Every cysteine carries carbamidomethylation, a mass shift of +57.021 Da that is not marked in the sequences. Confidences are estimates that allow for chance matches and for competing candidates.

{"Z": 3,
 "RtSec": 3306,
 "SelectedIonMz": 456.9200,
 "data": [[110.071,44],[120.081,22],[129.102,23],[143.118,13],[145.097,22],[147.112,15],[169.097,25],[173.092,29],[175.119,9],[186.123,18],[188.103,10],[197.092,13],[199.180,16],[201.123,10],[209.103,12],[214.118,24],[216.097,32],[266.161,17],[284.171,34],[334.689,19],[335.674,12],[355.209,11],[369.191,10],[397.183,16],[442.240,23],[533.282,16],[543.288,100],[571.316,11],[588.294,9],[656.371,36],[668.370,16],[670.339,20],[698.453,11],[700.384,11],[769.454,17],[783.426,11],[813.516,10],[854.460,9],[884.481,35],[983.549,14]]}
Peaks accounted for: [(543.288, "y5"), (110.071, "imm(H)"), (656.371, "y6"), (884.481, "y8"), (284.171, "y2"), (216.097, "internal NT"), (173.092, "internal TA"), (214.118, "b2"), (129.102, "y1-H2O"), (442.240, "y4"), (145.097, "internal TA-CO"), (186.123, "a2"), (266.161, "y2-H2O"), (769.454, "y7"), (397.183, "internal TSAH"), (147.112, "y1"), (983.549, "y9"), (197.092, "b2-NH3"), (209.103, "internal AH"), (355.209, "y3"), (188.103, "internal NT-CO")]
Top candidate: VNTAVDLITSAHK - very high, 99%
Chemical formula: C59H101N17O20; Precursor error: -2.0 ppm; Intensity explained: 68%

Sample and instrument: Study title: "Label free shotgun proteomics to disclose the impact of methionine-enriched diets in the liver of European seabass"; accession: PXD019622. The sample comes from Dicentrarchus labrax. Sample details: material: liver; time: 85 days of feeding. The sample was digested using trypsin. Measurements were performed with Q Exactive as the instrument.